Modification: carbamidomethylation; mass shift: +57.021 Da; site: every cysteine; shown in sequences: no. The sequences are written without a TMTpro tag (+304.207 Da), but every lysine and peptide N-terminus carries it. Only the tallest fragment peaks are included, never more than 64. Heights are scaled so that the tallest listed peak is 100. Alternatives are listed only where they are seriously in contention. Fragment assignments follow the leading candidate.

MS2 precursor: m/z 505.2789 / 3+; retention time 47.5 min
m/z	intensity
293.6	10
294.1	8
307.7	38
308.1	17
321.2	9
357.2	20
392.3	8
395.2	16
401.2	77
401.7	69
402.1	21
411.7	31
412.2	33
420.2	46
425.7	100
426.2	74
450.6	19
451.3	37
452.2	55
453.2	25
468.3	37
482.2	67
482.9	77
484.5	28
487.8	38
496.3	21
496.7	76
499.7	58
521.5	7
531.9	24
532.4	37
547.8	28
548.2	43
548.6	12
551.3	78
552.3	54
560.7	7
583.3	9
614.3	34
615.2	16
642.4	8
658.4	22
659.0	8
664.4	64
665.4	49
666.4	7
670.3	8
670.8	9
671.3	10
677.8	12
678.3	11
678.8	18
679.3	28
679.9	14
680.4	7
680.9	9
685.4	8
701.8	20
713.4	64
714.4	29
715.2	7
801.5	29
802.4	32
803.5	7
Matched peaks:
m/z 395.2: y3 +YGR
m/z 452.2: y4 +G
m/z 551.3: y5 +V
m/z 664.4: y6 +L
m/z 801.5: y7 +H
m/z 401.2: y7++
m/z 450.6: y8++ +V
m/z 548.2: y10++ +GH
m/z 420.2: b1 +D
m/z 614.3: b3 +GH
m/z 307.7: b3++
m/z 713.4: b4 +V
m/z 357.2: b4++
m/z 425.7: b5++ +H
m/z 482.2: b6++ +L
m/z 531.9: b7++ +V
m/z 670.3: b10++ +GYG
m/z 392.3: a1
m/z 685.4: a4
m/z 615.2: b3 iso1
m/z 714.4: b4 iso1
Putative peptide: DGHVHLVGYGR
Estimated probability: 99%
Close rivals: none found
Modifications: only the fixed ones; Chemical formula: C61[13C]7H105N19[15N]2O18; Intensity explained: 43%; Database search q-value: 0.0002; Measured neutral mass: 1512.815 Da

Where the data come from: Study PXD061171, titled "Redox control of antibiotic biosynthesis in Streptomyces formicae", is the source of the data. Sample organism: Streptomyces formicae. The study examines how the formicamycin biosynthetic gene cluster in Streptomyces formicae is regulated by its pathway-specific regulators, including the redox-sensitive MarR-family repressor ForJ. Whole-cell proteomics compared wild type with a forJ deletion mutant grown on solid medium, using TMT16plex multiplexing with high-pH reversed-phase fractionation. Recorded for this sample: material: whole-cell biomass; medium: SFM agar; time: 5 days growth. The proteins had been digested by trypsin. MS instrument: Orbitrap Eclipse | fragmentation: CID. The fragment scans are low resolution (about ±0.5 m/z).